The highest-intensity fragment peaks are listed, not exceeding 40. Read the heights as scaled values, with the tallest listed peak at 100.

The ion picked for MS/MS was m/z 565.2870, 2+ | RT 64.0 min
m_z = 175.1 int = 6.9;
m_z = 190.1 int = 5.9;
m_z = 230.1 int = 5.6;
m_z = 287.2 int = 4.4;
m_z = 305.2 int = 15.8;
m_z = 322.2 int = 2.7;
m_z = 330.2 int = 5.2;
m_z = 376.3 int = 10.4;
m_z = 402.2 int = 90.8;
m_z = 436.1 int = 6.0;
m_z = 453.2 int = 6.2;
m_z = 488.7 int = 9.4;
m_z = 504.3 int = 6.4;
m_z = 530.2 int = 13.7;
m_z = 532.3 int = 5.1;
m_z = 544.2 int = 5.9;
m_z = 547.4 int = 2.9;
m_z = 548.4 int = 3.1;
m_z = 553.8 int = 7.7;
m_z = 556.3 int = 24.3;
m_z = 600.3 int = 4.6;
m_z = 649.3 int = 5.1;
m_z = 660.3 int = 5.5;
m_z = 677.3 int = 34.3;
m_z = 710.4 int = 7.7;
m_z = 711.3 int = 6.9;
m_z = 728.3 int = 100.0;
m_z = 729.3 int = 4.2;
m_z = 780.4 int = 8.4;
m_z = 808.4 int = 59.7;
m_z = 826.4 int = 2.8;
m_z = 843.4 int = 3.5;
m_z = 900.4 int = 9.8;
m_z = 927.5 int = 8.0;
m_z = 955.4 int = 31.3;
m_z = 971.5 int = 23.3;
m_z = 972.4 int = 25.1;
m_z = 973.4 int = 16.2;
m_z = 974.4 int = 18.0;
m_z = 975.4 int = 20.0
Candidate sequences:
* [+229.1629]-GDQFMFR	secure, 99%
Modifications: a TMT 6/10/11-plex tag on the N-terminus
Monoisotopic mass: 1128.5589 Da
Precursor error: +0.5 ppm
Share of listed intensity explained: 70%
Cleavages seen: 6 of 6
Protein match: Calcium/calmodulin-dependent protein kinase type IV (CAMK4, Q16566)
Location: 246-252
Residues the ladder does not order: none
Annotated peaks:
m_z = 175.1 int = 6.9 annotation = y1;
m_z = 190.1 int = 5.9 annotation = ?;
m_z = 230.1 int = 5.6 annotation = ?;
m_z = 287.2 int = 4.4 annotation = b1;
m_z = 305.2 int = 15.8 annotation = y2-NH3;
m_z = 322.2 int = 2.7 annotation = y2;
m_z = 330.2 int = 5.2 annotation = ?;
m_z = 376.3 int = 10.4 annotation = ?;
m_z = 402.2 int = 90.8 annotation = b2;
m_z = 436.1 int = 6.0 annotation = y3-NH3;
m_z = 453.2 int = 6.2 annotation = y3;
m_z = 488.7 int = 9.4 annotation = ?;
m_z = 504.3 int = 6.4 annotation = ?;
m_z = 530.2 int = 13.7 annotation = b3;
m_z = 532.3 int = 5.1 annotation = ?;
m_z = 544.2 int = 5.9 annotation = ?;
m_z = 547.4 int = 2.9 annotation = ?;
m_z = 548.4 int = 3.1 annotation = ?;
m_z = 553.8 int = 7.7 annotation = ?;
m_z = 556.3 int = 24.3 annotation = precursor-H2O 2+;
m_z = 600.3 int = 4.6 annotation = y4;
m_z = 649.3 int = 5.1 annotation = a4;
m_z = 660.3 int = 5.5 annotation = b4-NH3;
m_z = 677.3 int = 34.3 annotation = b4;
m_z = 710.4 int = 7.7 annotation = y5-H2O;
m_z = 711.3 int = 6.9 annotation = ?;
m_z = 728.3 int = 100.0 annotation = y5;
m_z = 729.3 int = 4.2 annotation = y5 isotope;
m_z = 780.4 int = 8.4 annotation = a5;
m_z = 808.4 int = 59.7 annotation = b5;
m_z = 826.4 int = 2.8 annotation = y6-NH3;
m_z = 843.4 int = 3.5 annotation = y6;
m_z = 900.4 int = 9.8 annotation = ?;
m_z = 927.5 int = 8.0 annotation = a6;
m_z = 955.4 int = 31.3 annotation = b6;
m_z = 971.5 int = 23.3 annotation = ?;
m_z = 972.4 int = 25.1 annotation = ?;
m_z = 973.4 int = 16.2 annotation = ?;
m_z = 974.4 int = 18.0 annotation = ?;
m_z = 975.4 int = 20.0 annotation = ?

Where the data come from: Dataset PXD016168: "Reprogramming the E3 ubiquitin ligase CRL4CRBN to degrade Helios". Source species: Homo sapiens. The sample: run type: fraction series; strain: Jurkat; material: cells; health: T-cell acute lymphoblastic leukemia cell line; time: 4 hours; tmt channels: vehicle (DMSO) x3, ALV1 1 µM, ALV2 1 µM; fraction: 1. The proteins had been digested by trypsin. Fragmentation by CID; spectra measured on Orbitrap Fusion Lumos. Fragment m/z values are accurate only to about 0.5.